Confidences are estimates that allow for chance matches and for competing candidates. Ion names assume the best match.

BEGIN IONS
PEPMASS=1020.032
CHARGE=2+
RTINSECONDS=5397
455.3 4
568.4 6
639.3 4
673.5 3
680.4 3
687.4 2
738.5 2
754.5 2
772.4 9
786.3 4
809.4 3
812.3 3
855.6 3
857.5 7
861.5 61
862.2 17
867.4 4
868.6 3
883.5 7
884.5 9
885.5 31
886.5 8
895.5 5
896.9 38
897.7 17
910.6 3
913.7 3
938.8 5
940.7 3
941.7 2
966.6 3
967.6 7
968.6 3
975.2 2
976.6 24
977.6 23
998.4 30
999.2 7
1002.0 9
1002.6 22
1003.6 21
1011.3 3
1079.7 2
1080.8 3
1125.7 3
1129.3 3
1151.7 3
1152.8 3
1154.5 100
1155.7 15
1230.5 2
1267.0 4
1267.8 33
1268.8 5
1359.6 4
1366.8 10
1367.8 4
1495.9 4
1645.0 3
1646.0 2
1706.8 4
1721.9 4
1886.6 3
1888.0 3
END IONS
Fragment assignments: 680.4 -> y6; 809.4 -> y7; 910.6 -> y8; 1154.5 -> y10; 1267.8 -> y11; 1366.8 -> y12; 1495.9 -> y13; 1721.9 -> y15; 861.5 -> y15++; 896.9 -> y16++; 673.5 -> b6; 772.4 -> b7; 885.5 -> b8; 1230.5 -> b11; 1359.6 -> b12; 1645.0 -> b15; 754.5 -> b7-H2O; 867.4 -> b8-H2O; 857.5 -> a8; 886.5 -> b8 isotope; 1155.7 -> y10 isotope; 1268.8 -> y11 isotope; 1367.8 -> y12 isotope; 1646.0 -> b15 isotope
Best match: FVAPEEVLPFTEGDILEK[Label:13C(6)] (0.99)
Mods: a heavy SILAC label on K18; Elemental formula: C89[13C]6H145N19O30; Explained intensity: 56%; Bonds covered: 10 of 17; Neutral mass: 2038.049 Da; Order taken from the database: F1-V2, P4-E5, P9-F10, G13-I15, L16-K18

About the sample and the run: The sample originates from Mus musculus. Recorded for this sample: strain: TtT/GF; material: cultured cells; silac mix: vehicle (light) and TGFβ (heavy); fraction: fraction 2. Proteins were digested with trypsin. Data acquired on LTQ Orbitrap. Low-resolution MS/MS; allow 0.5 m/z on fragment masses.